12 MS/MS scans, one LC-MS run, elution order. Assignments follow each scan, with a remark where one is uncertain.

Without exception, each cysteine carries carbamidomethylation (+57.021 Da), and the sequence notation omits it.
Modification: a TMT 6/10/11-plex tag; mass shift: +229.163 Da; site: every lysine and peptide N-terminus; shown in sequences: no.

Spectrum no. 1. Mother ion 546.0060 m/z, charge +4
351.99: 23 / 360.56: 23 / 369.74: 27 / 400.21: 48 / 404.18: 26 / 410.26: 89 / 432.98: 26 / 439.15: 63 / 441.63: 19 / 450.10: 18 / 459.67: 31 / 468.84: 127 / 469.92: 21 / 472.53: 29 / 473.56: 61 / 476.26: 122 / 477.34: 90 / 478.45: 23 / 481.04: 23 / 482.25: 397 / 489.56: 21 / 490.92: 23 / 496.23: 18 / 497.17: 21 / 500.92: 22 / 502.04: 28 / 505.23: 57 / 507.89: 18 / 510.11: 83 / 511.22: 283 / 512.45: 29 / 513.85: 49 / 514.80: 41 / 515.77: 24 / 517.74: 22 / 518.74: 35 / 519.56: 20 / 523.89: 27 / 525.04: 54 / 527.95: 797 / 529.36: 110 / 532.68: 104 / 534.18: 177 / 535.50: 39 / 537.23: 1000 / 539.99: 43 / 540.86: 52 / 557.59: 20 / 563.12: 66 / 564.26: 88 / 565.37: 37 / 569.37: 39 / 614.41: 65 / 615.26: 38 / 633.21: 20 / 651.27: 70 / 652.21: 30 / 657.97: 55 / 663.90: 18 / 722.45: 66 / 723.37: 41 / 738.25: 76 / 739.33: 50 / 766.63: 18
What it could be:
1. RGGHSSVSTESESSSFHSS [probable, 90%]
Modifications: only the fixed ones | Precursor mass error: +0.7 ppm | Cleavages seen: 4 of 18
Interpreted peaks: 482.25 is b12^3 or b3-H2O, 511.22 is b13^3, 468.84 is y9-H2O^2, 410.26 is b10^3, 564.26 is y5, 738.25 is y7, 651.27 is y6, 565.37 is y5 13C, 652.21 is y6 13C

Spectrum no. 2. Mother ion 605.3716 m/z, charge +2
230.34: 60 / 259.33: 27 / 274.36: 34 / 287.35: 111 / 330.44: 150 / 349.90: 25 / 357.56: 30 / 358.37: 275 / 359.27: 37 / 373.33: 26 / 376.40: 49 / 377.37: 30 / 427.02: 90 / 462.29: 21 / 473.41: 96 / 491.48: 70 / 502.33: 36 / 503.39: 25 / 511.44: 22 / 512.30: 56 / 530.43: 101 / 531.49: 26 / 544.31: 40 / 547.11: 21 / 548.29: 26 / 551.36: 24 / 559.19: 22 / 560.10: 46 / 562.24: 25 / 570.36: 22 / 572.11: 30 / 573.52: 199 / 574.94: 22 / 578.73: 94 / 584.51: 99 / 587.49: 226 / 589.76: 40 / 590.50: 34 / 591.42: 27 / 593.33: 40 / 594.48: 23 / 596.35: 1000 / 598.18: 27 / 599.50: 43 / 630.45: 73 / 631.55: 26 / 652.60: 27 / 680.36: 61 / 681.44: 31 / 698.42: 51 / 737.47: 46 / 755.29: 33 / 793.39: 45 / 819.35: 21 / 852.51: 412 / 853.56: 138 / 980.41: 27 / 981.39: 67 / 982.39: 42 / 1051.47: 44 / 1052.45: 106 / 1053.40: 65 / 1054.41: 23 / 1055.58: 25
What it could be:
1. GAPGPAGPK [secure, 99%]
Modifications: only the fixed ones | Precursor mass error: +0.3 ppm | Cleavages seen: 6 of 8
Interpreted peaks: 596.35 is precursor-H2O^2, 852.51 is y7, 358.37 is b2, 330.44 is a2, 853.56 is y7 13C, 287.35 is b1, 530.43 is y3, 584.51 is y4-NH3, 473.41 is y2, 427.02 is y7^2, 680.36 is b6, 698.42 is y5, 376.40 is y1, 737.47 is b7, 259.33 is a1, 531.49 is y3 13C

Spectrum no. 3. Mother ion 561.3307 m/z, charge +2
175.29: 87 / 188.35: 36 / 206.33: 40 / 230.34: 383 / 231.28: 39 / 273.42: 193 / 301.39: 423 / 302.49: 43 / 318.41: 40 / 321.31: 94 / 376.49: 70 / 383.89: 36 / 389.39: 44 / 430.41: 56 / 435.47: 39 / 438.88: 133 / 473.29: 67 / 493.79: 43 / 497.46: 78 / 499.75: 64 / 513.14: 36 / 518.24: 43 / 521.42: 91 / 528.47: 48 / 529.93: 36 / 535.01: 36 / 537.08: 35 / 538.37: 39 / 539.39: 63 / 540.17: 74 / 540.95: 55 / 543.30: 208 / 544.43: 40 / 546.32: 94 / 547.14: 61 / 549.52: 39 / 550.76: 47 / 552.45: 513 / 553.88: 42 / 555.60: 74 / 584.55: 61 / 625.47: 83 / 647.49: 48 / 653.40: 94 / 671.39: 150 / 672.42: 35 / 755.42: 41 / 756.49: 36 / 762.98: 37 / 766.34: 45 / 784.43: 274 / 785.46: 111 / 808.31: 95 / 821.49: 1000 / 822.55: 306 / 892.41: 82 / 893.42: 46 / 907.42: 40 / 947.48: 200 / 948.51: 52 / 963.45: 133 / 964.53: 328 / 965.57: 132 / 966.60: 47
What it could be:
1. APVSSLYR [secure, 98%]
Modifications: only the fixed ones | Precursor mass error: +2.2 ppm | Cleavages seen: 6 of 7
Interpreted peaks: 821.49 is y7, 552.45 is precursor-H2O^2, 301.39 is b1, 822.55 is y7 13C, 784.43 is b6, 947.48 is b7, 273.42 is a1, 671.39 is b5, 785.46 is b6 13C, 653.40 is b5-H2O, 321.31 is y2-NH3, 521.42 is y4-NH3, 175.29 is y1, 625.47 is y5, 497.46 is b3, 584.55 is b4, 948.51 is b7 13C, 538.37 is y4, 672.42 is b5 13C

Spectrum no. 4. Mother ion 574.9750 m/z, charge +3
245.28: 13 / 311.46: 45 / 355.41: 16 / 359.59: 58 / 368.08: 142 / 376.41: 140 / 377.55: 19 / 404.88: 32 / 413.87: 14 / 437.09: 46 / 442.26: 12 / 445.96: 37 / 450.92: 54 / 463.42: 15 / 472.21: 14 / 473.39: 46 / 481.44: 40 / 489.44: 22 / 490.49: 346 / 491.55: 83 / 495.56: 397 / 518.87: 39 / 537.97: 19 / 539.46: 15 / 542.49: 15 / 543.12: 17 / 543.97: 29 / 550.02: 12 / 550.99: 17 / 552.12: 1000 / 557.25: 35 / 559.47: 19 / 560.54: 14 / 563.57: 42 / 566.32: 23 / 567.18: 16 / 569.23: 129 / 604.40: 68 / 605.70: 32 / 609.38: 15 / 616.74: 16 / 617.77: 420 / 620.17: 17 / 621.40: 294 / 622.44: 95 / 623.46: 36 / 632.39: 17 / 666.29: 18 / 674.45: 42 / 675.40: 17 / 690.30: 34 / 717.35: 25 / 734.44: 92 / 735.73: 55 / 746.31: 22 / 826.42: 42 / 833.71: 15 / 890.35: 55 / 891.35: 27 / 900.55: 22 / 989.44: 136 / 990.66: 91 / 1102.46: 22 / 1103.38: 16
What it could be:
1. SANDESGVIMNK [secure, 99%]
Modifications: only the fixed ones | Precursor mass error: +0.5 ppm | Cleavages seen: 6 of 11
Interpreted peaks: 552.12 is b9^2, 617.77 is b10^2, 495.56 is b8^2, 490.49 is y2, 621.40 is y3, 368.08 is y4^2, 376.41 is y1, 989.44 is b8, 569.23 is precursor-H2O^3, 622.44 is y3 13C, 734.44 is y4, 491.55 is y2 13C, 604.40 is y3-NH3, 890.35 is b7, 473.39 is y2-NH3, 674.45 is b11^2, 891.35 is b7 13C, 717.35 is y4-NH3, 489.44 is y7^2, 1102.46 is b9, 746.31 is b5, 377.55 is y1 13C, 1103.38 is b9 13C

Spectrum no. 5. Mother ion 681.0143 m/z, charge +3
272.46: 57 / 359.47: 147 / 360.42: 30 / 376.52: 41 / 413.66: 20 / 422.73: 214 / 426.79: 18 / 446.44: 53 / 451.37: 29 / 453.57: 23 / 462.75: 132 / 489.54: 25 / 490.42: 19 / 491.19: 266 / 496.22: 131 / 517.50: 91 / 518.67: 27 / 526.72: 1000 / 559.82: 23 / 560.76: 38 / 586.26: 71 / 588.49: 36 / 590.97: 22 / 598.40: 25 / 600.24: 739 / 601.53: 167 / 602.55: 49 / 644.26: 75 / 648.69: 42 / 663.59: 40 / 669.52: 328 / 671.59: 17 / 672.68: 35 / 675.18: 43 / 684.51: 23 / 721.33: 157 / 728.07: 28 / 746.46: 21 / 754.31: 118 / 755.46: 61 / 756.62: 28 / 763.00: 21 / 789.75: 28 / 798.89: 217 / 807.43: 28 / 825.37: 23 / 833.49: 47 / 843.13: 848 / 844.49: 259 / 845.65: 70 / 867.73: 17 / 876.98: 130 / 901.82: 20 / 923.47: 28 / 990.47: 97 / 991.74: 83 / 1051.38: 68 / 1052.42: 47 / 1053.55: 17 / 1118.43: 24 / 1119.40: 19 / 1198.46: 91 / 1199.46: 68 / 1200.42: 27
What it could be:
1. GGADAPGPAGAFPASAASSPR [secure, 99%]
Modifications: only the fixed ones | Precursor mass error: -0.8 ppm | Cleavages seen: 10 of 20
Interpreted peaks: 526.72 is b11^2, 843.13 is y9, 600.24 is b12^2, 491.19 is b10^2, 798.89 is b17^2, 601.53 is b5, 721.33 is y16^2, 359.47 is y3, 496.22 is y10^2, 754.31 is b16-H2O^2 or b16-NH3^2, 990.47 is y10, 517.50 is b11-H2O^2 or y5, 1198.46 is b12, 1199.46 is b12 13C, 446.44 is y4, 602.55 is b5 13C, 588.49 is y6, 360.42 is y3 13C, 923.47 is b9, 1118.43 is y12, 559.82 is y12^2, 825.37 is y9-H2O, 746.46 is y8, 763.00 is b16^2, 1119.40 is y12 13C

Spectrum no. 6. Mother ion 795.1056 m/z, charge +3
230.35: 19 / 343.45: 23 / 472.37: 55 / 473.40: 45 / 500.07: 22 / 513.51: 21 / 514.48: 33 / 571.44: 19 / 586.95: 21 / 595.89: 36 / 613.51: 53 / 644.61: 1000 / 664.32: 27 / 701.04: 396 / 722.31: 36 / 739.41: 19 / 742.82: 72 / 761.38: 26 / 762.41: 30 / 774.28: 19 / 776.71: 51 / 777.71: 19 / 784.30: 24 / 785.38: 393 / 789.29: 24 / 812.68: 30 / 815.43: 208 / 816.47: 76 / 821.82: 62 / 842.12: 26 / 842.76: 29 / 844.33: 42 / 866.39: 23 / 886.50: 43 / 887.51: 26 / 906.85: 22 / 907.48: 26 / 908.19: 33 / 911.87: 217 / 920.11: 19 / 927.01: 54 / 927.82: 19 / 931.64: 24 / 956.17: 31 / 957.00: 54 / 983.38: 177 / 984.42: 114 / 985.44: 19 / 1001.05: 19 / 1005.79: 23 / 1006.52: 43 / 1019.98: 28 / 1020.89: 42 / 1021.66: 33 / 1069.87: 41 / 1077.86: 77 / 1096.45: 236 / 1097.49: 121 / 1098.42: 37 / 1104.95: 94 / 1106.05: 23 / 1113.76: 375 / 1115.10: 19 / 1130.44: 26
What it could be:
1. LEVEDKDLPGSPNWVAR [secure, 99%]
Modifications: only the fixed ones | Precursor mass error: +0.0 ppm | Cleavages seen: 10 of 16
Interpreted peaks: 644.61 is b7^2, 701.04 is b8^2, 785.38 is y12^2, 1096.45 is y10 or b16-H2O^2, 815.43 is b5, 983.38 is y9, 984.42 is y9 13C, 1104.95 is b16^2, 816.47 is b5 13C, 472.37 is b2, 927.01 is b13^2, 886.50 is y8, 842.76 is y13^2, 887.51 is y8 13C, 343.45 is b1, 571.44 is b3

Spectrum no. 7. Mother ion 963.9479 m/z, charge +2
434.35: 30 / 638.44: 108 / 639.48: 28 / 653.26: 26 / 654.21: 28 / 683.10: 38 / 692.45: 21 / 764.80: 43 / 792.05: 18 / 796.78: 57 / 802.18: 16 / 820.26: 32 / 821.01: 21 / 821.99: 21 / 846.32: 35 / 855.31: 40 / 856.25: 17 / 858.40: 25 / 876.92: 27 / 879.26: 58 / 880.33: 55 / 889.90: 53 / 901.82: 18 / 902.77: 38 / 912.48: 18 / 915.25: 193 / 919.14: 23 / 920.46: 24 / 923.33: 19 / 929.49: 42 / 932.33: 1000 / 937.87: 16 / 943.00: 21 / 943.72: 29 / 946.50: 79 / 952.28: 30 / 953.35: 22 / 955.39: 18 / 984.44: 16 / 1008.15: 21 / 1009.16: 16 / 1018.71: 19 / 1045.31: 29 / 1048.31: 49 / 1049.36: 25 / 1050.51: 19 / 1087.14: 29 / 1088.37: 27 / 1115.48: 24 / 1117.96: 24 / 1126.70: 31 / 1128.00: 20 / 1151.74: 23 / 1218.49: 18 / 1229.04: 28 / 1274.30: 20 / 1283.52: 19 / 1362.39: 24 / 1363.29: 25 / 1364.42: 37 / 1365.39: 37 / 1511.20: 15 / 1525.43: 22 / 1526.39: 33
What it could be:
1. WM[+15.9949]EQVEPEYWER [probable, 90%]
Modifications: oxidation on M2 | Precursor mass error: -0.4 ppm | Cleavages seen: 5 of 11
Interpreted peaks: 879.26 is y6, 1048.31 is b6, 1365.39 is y10 13C, 1364.42 is y10, 820.26 is b4, 653.26 is y4, 1049.36 is b6 13C, 919.14 is b5, 1274.30 is b8

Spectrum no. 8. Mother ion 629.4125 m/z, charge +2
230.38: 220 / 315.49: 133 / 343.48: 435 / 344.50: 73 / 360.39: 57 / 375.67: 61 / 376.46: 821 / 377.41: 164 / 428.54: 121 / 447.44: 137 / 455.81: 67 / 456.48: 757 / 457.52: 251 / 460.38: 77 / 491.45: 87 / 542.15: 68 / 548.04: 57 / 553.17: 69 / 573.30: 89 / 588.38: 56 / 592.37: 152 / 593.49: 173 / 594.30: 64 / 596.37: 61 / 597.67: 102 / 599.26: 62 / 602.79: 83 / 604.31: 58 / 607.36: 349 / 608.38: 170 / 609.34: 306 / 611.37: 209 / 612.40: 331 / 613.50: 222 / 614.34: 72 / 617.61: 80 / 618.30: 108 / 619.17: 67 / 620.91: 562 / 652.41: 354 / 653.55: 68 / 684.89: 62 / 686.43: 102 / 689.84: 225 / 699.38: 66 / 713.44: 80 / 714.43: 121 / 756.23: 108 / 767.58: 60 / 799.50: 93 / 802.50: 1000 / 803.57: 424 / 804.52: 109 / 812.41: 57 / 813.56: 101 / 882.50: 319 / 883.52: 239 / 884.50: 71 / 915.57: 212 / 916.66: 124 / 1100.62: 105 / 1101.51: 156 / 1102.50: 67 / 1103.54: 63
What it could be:
1. LLPLTDK [favoured, 70%]
Interpreted peaks: 802.50 is y5, 376.46 is y1, 456.48 is b2, 343.48 is b1, 803.57 is y5 13C, 882.50 is b6, 457.52 is b2 13C, 915.57 is y6, 377.41 is y1 13C, 592.37 is y3, 916.66 is y6 13C, 428.54 is a2, 491.45 is y2, 767.58 is b5

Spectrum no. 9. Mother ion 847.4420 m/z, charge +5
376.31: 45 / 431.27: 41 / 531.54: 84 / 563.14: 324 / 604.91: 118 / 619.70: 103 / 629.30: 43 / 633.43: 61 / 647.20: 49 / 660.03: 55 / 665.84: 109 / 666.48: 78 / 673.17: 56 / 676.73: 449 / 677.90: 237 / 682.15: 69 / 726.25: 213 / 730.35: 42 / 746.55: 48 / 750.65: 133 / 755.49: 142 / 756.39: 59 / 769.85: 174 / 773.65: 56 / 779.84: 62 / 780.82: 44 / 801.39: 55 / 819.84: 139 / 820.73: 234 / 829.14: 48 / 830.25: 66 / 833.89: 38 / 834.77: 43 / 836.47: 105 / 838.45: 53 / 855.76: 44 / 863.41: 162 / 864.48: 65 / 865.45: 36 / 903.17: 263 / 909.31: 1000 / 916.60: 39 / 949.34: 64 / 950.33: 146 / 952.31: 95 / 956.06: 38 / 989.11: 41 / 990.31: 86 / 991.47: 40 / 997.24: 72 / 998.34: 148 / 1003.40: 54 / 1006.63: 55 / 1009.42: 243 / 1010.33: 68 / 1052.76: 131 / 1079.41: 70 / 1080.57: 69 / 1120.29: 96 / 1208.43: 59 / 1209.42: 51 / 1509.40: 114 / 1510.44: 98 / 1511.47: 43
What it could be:
1. VEYELSEEGDEPQYLDLPSTATSVNIPDLLPGRK [secure, 98%]
Modifications: only the fixed ones | Precursor mass error: -1.1 ppm | Cleavages seen: 14 of 33
Interpreted peaks: 909.31 is y23^3, 676.73 is y10^2, 563.14 is y8^2, 1009.42 is y26^3 or y7-H2O, 726.25 is y11^2, 769.85 is y12^2, 863.41 is b5, 998.34 is y17^2, 950.33 is b6, 755.49 is b11^2, 819.84 is y13^2, 604.91 is b8^2, 1509.40 is b11, 665.84 is y17^3, 619.70 is y9^2, 1510.44 is b11 13C, 1120.29 is b17^2, 990.31 is y25^3, 1079.41 is b7, 864.48 is b5 13C, 1208.43 is b8, 1209.42 is b8 13C, 376.31 is y1

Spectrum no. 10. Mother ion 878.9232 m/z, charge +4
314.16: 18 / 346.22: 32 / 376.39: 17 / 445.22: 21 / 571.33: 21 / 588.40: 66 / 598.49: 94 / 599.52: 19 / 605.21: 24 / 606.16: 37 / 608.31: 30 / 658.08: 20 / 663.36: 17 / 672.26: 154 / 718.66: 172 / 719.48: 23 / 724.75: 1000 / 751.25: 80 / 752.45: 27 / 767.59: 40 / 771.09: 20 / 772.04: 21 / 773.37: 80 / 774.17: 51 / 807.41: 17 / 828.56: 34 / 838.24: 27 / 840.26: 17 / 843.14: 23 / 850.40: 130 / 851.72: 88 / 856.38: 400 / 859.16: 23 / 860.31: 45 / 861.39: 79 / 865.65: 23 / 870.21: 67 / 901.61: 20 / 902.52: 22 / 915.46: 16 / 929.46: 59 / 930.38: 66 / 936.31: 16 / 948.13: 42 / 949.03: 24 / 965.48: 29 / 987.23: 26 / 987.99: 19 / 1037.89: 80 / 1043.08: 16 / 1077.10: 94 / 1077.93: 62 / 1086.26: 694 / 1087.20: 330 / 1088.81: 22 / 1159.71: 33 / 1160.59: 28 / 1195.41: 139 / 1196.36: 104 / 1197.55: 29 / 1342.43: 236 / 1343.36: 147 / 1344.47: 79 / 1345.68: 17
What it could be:
1. ETQYVDDDFPTDFPAIAPFLADIDTSHSR [probable, 90%]
Modifications: only the fixed ones | Precursor mass error: +0.4 ppm | Cleavages seen: 11 of 28
Interpreted peaks: 724.75 is y20^3, 1086.26 is y20^2, 856.38 is y16^2, 1342.43 is b9, 718.66 is y20-H2O^3 or y20-NH3^3, 1343.36 is b9 13C, 1195.41 is b8, 850.40 is b5, 1196.36 is b8 13C, 598.49 is b8^2, 1077.10 is y20-H2O^2, 751.25 is b4, 773.37 is y21^3, 930.38 is y8, 588.40 is b3, 929.46 is y17^2, 1159.71 is y21^2, 965.48 is b6, 752.45 is b4 13C, 987.23 is y18^2, 772.04 is y14^2

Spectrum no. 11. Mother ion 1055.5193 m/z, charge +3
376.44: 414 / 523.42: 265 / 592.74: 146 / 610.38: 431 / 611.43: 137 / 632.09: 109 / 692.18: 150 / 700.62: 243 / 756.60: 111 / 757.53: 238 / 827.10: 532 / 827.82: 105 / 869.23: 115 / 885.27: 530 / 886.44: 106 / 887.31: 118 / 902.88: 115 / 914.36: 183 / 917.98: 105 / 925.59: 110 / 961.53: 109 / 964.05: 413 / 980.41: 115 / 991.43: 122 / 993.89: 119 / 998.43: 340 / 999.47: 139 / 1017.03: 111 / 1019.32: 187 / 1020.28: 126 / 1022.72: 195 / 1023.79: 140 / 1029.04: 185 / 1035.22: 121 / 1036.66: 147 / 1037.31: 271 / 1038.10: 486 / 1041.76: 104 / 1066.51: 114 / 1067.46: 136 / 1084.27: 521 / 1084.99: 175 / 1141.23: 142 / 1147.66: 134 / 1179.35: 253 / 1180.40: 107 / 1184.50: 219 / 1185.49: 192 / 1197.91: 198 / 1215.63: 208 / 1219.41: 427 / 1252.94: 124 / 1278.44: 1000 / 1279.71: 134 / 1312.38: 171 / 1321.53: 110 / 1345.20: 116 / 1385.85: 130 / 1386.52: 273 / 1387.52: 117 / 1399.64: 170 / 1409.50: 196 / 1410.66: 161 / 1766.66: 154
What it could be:
1. IDSDSDGFLTENELSQWIQM[+15.9949]SFK [secure, 99%]
Modifications: oxidation on M20 | Precursor mass error: -2.0 ppm | Cleavages seen: 12 of 22
Interpreted peaks: 1278.44 is b20^2, 827.10 is b13^2, 885.27 is y5, 1084.27 is b17^2, 610.38 is y3, 376.44 is y1, 998.43 is y6, 523.42 is y2, 1179.35 is b9, 1184.50 is y7, 1409.50 is b11, 1185.49 is y7 13C, 1312.38 is y8 or b21-H2O^2, 1399.64 is y9, 1410.66 is b11 13C, 592.74 is y7^2, 999.47 is y6 13C, 611.43 is y3 13C, 1252.94 is y19^2, 991.43 is b16^2, 993.89 is y14^2, 1345.20 is y21-H2O^2, 980.41 is y6-H2O, 1066.51 is b8, 1321.53 is b21^2, 1180.40 is b9 13C, 886.44 is y5 13C, 917.98 is b15-H2O^2

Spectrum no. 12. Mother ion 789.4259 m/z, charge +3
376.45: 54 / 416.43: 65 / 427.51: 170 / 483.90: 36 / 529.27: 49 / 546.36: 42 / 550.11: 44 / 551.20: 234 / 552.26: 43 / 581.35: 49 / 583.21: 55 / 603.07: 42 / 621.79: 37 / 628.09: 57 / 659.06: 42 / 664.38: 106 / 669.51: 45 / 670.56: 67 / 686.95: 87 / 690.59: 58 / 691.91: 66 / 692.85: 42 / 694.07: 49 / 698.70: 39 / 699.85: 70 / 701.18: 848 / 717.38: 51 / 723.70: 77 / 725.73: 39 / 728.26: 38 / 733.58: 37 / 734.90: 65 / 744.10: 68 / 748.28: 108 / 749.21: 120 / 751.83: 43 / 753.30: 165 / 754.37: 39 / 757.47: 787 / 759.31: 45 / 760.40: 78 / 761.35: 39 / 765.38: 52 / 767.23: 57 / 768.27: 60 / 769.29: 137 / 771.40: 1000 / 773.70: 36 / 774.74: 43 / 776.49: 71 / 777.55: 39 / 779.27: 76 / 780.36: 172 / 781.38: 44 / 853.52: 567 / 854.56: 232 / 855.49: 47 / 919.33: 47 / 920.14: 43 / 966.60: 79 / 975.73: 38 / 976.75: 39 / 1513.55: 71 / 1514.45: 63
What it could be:
1. ELFEEFDNFLPGAVIGIAR [probable, 90%]
Modifications: only the fixed ones | Precursor mass error: +1.6 ppm | Cleavages seen: 4 of 18
Interpreted peaks: 701.18 is b9^2, 757.47 is b10^2, 853.52 is y9, 854.56 is y9 13C, 427.51 is y9^2, 748.28 is b4 or b10-H2O^2, 966.60 is y10, 416.43 is y4, 529.27 is y5, 483.90 is y10^2

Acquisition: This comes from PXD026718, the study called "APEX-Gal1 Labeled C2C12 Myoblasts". Sample from Mus musculus. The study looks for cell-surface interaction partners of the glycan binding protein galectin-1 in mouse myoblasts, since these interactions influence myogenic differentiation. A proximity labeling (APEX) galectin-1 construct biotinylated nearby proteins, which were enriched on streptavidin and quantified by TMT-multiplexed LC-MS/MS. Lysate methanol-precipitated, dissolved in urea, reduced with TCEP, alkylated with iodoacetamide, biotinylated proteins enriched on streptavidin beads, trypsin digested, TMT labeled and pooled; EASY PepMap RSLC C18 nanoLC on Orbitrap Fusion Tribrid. Experimental condition: strain: C2C12; material: myoblast cells; treatment: APEX-galectin-1 proximity labeling; extract: streptavidin enrichment of biotinylated proteins. Cleavage enzyme: trypsin. These are CID spectra acquired on Orbitrap Fusion. MS2 resolution: low (0.5 m/z tolerance).